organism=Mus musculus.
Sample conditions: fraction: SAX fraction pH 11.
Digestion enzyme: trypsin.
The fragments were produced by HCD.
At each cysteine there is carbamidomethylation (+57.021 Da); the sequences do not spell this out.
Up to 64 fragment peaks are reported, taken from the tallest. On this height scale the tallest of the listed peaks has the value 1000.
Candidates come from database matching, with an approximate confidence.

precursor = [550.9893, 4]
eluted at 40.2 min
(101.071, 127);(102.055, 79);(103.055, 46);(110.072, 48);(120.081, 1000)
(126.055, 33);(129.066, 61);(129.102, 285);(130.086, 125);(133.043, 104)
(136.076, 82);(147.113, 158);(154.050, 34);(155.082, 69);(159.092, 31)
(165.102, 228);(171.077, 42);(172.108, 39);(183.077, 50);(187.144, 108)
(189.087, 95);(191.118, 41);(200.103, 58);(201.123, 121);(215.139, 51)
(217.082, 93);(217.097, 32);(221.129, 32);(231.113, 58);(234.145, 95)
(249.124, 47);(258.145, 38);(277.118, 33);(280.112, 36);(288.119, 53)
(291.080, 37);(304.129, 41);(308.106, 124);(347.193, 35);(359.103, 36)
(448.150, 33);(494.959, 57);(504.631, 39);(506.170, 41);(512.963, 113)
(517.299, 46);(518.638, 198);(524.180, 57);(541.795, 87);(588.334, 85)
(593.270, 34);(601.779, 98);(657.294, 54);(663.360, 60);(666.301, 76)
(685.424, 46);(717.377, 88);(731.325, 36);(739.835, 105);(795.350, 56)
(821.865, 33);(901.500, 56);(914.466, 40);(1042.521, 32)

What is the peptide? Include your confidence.
FCSEAQFECQNHRCISK (99%)

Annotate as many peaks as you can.
101.071 (imm(Q)) | 102.055 (imm(E)) | 110.072 (imm(H)) | 120.081 (imm(F)) | 129.102 (y1-H2O+) | 130.086 (y1-NH3+) | 133.043 (imm(C(cam))) | 147.113 (y1+) | 172.108 (AQ-CO internal) | 189.087 (SE-CO internal) | 200.103 (AQ internal) | 201.123 (IS internal) | 217.082 (SE internal) | 234.145 (y2+) | 249.124 (FE-CO internal) | 277.118 (FE internal) | 280.112 (a2+) | 288.119 (SEA internal) | 308.106 (b2+) | 448.150 (CSEA internal) | 506.170 (b4-H2O+) | 524.180 (b4+) | 593.270 (y9-NH3++) | 601.779 (y9++) | 657.294 (y10-H2O++) | 663.360 (y5+) | 666.301 (y10++) | 731.325 (y11-NH3++) | 739.835 (y11++) | 795.350 (y12-NH3++) | 914.466 (y7+) | 1042.521 (y8+)

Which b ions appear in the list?
b2 and b4.